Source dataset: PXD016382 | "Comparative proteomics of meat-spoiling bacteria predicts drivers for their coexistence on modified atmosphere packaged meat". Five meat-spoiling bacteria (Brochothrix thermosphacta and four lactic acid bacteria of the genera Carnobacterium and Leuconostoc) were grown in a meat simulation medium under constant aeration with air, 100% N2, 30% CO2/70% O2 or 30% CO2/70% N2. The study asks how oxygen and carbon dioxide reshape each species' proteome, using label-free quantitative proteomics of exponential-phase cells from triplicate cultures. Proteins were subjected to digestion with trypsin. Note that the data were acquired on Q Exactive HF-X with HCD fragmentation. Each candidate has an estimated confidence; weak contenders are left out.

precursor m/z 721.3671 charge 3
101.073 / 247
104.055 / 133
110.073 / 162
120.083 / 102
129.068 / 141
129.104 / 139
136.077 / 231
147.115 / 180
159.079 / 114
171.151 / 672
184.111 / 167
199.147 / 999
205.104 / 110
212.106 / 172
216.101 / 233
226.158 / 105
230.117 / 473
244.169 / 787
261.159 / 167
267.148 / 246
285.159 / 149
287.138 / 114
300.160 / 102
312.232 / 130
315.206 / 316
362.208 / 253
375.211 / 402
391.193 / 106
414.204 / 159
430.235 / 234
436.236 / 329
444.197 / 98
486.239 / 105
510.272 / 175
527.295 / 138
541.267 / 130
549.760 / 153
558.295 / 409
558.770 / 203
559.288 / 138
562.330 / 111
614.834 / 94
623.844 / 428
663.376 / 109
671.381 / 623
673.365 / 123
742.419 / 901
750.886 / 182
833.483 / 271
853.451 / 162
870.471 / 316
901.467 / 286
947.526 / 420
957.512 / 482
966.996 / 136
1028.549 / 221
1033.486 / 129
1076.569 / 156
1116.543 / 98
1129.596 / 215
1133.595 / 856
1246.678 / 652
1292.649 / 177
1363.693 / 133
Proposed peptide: AGTMTTVHAYTASQALQDAPK (99%)
Modifications: none
Elemental formula: C92H148N26O32S
Monoisotopic mass: 2161.0474 Da
Matched intensity: 51%
Bond coverage: 16 of 20
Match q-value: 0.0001
Precursor neutral mass: 2161.079 Da
Stretches of unproven order: A1-G2, T5-V7, A9-Y10
Explained peaks: a2 at 101.073, M immonium at 104.055, H immonium at 110.073, b2 at 129.068, y1-H2O at 129.104, Y immonium at 136.077, y1 at 147.115, int GT at 159.079, b3-H2O at 212.106, int SQ at 216.101, y2-H2O at 226.158, b3 at 230.117, y2 at 244.169, int ASQ at 287.138, y3 at 315.206, b8-H2O 2+ at 391.193, y4 at 430.235, b5-H2O at 444.197, y5-NH3 at 541.267, y5 at 558.295, b11-H2O 2+ at 558.770, y6 at 671.381, y7 at 742.419, y14 2+ at 750.886, y8-NH3 at 853.451, y8 at 870.471, y17 2+ at 901.467, y9 at 957.512, y18 2+ at 966.996, y10 at 1028.549, b10 at 1033.486, y11 at 1129.596, y13 at 1363.693